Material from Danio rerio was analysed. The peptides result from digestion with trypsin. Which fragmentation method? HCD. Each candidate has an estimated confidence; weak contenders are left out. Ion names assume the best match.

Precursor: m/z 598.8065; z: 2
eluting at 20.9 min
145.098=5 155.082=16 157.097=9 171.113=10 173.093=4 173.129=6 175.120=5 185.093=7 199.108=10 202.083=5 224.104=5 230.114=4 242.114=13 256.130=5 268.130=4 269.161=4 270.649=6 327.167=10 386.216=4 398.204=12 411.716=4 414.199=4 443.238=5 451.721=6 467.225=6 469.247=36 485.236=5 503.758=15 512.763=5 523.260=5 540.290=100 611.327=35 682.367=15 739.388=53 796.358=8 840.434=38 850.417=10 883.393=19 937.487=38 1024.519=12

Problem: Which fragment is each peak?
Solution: 175.120 is y1, 386.216 is y4, 443.238 is y5, 540.290 is y6, 611.327 is y7, 682.367 is y8, 739.388 is y9, 840.434 is y10, 937.487 is y11, 469.247 is y11^2, 1024.519 is y12, 512.763 is y12^2, 173.093 is b2, 523.260 is y6-17, 411.716 is y10-18^2, 503.758 is y12-18^2, 155.082 is b2-18, 242.114 is b3-18, 145.098 is a2, 157.097 is internal SP-28, 171.113 is internal PT-28, 185.093 is internal SP, 199.108 is internal PT, 230.114 is internal TGA, 256.130 is internal PTG, 327.167 is internal PTGA, 398.204 is internal PTGAA

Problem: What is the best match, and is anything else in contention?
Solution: ATSPTGAAPGPGGR, 99%

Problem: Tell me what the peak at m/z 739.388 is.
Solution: You are looking at y9 at m/z 739.388, which corresponds to the last 9 residues (GAAPGPGGR), charge 1+.